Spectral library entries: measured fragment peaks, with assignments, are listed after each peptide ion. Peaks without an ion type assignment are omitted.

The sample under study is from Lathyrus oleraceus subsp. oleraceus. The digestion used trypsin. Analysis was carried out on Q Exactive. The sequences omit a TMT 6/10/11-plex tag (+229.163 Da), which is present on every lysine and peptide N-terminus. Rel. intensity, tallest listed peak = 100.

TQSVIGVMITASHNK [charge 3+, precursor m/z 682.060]
110.0715 37 H immonium
230.1700 100 intact tag
288.1386 4 int. GVM
314.1918 14 y3 2+
331.2183 10 b1
376.2756 28 y1
490.3180 54 y2
546.3077 33 b3
617.3806 10 a4
627.3723 14 y3
645.3763 56 b4
714.4080 12 y4
758.4617 21 b5
785.4479 7 y5
815.4814 87 b6
914.5494 34 b7
1045.5896 21 b8
Probability correct: 0.99